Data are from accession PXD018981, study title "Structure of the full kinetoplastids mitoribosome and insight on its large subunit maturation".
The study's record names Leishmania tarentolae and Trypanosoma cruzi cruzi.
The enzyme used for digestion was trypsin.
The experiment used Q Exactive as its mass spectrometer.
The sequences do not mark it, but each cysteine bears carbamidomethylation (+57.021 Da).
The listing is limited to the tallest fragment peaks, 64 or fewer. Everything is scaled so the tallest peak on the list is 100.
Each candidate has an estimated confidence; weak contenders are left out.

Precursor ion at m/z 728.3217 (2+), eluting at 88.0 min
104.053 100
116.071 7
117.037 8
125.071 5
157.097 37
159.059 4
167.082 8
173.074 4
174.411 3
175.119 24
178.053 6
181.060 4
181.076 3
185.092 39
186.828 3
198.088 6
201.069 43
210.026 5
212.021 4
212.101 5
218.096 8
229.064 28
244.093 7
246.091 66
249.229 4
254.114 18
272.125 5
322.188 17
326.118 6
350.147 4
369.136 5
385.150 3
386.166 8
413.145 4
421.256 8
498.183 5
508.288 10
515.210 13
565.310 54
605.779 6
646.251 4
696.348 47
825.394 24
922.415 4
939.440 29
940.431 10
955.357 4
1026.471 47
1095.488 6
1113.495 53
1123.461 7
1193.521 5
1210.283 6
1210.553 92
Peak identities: y1 (175.12) | y2 (322.19) | y3 (421.26) | y4 (508.29) | y5 (565.31) | y6 (696.35) | y7 (825.39) | y8 (939.44) | y9 (1026.47) | y10 (1113.50) | y11 (1210.55) | y11++ (605.78) | b2 (246.09) | y8-NH3 (922.42) | y10-H2O (1095.49) | y11-NH3 (1193.52) | b2-NH3 (229.06) | b3-NH3 (326.12) | b4-NH3 (413.15) | a2 (218.10) | PS-CO internal (157.10) | PS-H2O internal (167.08) | PS internal (185.09) | NP internal (212.10) | NE internal (244.09) | PSS-H2O internal (254.11) | PSS internal (272.13) | NPSS internal (386.17) | PSSNE internal (515.21) | PSSNEM internal (646.25) | imm(M) (104.05)
First choice: MNPSSNEMGSVFR
Match confidence: 99%
Mods: none | Chemical formula: C59H94N18O21S2 | Precursor error: +0.4 ppm | Explained intensity: 84% | Source protein: Uncharacterized protein (LtaPh_2214500, A0A640KHV4) | Location: 415-427 | Species: Leishmania tarentolae | Measured neutral mass: 1454.629 Da | Order not shown by the fragments: M1-N2